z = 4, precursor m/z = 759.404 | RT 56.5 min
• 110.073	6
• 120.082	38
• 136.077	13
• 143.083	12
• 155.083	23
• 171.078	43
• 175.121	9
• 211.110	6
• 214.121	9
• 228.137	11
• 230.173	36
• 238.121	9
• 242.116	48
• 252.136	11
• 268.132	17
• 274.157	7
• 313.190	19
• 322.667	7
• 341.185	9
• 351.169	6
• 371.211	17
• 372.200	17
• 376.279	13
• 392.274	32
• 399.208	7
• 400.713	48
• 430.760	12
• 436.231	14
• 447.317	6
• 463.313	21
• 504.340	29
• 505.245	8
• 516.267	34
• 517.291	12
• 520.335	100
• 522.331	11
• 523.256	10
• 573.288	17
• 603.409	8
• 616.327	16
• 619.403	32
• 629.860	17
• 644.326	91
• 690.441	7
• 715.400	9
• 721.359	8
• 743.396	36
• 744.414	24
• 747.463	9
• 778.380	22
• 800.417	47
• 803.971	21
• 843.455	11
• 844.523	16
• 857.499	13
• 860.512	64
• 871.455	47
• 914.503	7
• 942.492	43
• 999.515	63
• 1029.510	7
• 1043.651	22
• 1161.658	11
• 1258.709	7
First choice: unassigned
Observed mass: 3033.587 Da

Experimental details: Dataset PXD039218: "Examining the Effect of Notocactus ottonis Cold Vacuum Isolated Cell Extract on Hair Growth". Sample details: organism: Mus musculus; material: skin; treatment: vehicle (propylene glycol, ethanol, water); time: 1 week; fraction: 4. Proteolysis: trypsin. Recorded with HCD fragmentation (instrument: Q Exactive).